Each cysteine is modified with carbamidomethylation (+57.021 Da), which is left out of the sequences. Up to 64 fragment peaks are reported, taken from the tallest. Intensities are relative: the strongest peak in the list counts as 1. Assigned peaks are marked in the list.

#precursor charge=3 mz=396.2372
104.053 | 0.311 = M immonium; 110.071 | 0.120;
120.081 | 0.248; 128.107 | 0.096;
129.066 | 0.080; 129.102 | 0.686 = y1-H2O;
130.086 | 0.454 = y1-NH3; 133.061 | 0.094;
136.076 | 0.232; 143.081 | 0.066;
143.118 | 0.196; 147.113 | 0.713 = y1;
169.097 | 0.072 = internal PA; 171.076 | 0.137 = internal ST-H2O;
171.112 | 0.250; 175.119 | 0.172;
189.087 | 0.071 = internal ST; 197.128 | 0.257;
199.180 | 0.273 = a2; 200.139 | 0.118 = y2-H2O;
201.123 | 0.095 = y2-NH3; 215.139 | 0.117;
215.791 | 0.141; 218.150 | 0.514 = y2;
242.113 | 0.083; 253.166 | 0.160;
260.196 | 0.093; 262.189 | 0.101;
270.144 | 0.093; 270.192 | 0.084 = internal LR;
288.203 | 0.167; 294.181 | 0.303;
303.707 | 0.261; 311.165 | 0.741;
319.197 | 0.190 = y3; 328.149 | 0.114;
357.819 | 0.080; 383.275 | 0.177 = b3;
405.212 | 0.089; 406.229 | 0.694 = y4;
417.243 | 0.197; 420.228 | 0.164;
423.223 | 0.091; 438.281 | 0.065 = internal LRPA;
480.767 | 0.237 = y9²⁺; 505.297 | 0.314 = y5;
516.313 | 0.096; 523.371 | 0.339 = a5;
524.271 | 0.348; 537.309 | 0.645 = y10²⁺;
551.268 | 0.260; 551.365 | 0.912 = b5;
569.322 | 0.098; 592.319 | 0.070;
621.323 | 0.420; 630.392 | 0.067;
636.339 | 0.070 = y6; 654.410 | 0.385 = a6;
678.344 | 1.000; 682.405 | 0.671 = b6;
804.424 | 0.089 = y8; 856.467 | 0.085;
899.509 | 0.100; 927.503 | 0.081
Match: LLRPAMVSTAK
Estimated confidence: 99%
Mods: none
Formula: C52H95N15O14S
Monoisotopic mass: 1185.6904 Da
Bonds covered: 9 of 10
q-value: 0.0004
Stretches of unproven order: P4-A5

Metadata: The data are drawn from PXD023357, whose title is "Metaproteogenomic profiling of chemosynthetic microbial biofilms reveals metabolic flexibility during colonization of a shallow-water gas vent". Sample conditions: organism: microbial mat metagenome (Epsilon- and Gammaproteobacteria); material: filamentous microbial biofilm; setting: shallow-water marine gas vent, about 3 m depth; extract: total protein, Laemmli buffer and urea, in-gel trypsin digest; method: label-free nanoLC-MS/MS, C18, Q Exactive HF, data-dependent acquisition. For digestion, trypsin was used.